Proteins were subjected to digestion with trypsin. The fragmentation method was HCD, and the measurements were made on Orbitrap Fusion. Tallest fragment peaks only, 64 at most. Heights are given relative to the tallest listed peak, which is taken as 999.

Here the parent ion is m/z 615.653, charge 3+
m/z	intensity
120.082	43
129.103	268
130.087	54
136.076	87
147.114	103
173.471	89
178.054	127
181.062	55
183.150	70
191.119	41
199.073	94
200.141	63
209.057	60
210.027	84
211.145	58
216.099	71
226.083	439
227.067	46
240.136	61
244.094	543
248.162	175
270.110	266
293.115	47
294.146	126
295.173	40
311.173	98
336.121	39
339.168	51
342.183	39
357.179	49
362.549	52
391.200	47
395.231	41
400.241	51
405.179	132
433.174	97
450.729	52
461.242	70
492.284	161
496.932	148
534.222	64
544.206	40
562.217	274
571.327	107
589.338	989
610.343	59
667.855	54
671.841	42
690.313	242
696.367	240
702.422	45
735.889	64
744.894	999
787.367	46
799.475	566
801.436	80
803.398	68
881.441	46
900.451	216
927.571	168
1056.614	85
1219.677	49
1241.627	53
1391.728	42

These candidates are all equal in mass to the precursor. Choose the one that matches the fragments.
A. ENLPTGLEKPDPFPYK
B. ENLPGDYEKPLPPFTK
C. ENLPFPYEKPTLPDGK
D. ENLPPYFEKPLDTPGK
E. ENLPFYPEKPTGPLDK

B
Per candidate, the matched b and y ions number 7 for A, 20 for B, 7 for C, 7 for D and 7 for E.

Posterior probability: 0.99
What each peak is: 120.082 (F immonium) | 129.103 (y(1)-H2O) | 130.087 (y(1)-NH3) | 136.076 (Y immonium) | 147.114 (y(1)) | 183.150 (internal LP-CO) | 211.145 (internal LP) | 216.099 (a(2)) | 226.083 (b(2)-H2O) | 227.067 (b(2)-NH3) | 244.094 (b(2)) | 248.162 (y(2)) | 270.110 (internal PGD) | 293.115 (internal YE) | 295.173 (y(5)++) | 336.121 (internal GDY) | 339.168 (b(3)-H2O) | 342.183 (internal PPF) | 357.179 (b(3)) | 395.231 (y(3)) | 400.241 (y(7)++) | 433.174 (internal PGDY) | 492.284 (y(4)) | 496.932 (y(13)+++) | 562.217 (internal PGDYE) | 571.327 (y(5)-H2O) | 589.338 (y(5)) | 610.343 (y(10)++) | 667.855 (y(11)++) | 690.313 (internal PGDYEK) | 696.367 (y(12)++) | 702.422 (y(6)) | 735.889 (y(13)-H2O++) | 744.894 (y(13)++) | 799.475 (y(7)) | 801.436 (y(14)++) | 927.571 (y(8)) | 1056.614 (y(9)) | 1219.677 (y(10)) | 1391.728 (y(12))